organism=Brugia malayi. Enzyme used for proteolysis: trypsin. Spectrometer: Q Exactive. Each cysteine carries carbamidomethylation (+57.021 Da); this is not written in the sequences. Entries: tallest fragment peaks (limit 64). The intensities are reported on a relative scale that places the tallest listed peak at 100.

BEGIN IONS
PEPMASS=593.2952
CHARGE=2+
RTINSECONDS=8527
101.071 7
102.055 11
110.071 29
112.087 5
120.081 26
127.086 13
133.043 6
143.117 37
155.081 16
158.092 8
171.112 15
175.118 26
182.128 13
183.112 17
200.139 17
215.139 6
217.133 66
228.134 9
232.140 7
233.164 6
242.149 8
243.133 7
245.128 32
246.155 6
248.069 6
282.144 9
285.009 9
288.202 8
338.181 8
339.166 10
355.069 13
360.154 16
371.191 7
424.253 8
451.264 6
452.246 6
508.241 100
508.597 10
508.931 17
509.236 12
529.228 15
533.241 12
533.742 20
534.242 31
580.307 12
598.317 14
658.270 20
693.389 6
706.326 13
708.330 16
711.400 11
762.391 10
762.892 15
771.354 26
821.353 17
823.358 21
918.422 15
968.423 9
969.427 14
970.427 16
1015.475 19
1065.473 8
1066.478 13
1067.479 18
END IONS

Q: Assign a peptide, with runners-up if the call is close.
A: AVPFIECHGR 99%

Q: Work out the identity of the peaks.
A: 175.118 [y1], 232.140 [y2], 529.228 [y4], 658.270 [y5], 771.354 [y6], 918.422 [y7], 1015.475 [y8], 508.241 [y8^2+], 171.112 [b2], 158.092 [y1-NH3], 143.117 [a2], 102.055 [Imm-E], 110.071 [Imm-H], 112.087 [Imm-R-NH3], 120.081 [Imm-F], 133.043 [Imm-C(cam)]
Likely co-fragmented peptide: QVAGIELPFDSCNVAR (3+, m/z 592.63): 228.134 [b2], 246.155 [y2], 598.317 [b6], 706.326 [y6], 711.400 [b7], 821.353 [y7], 968.423 [y8], 1065.473 [y9]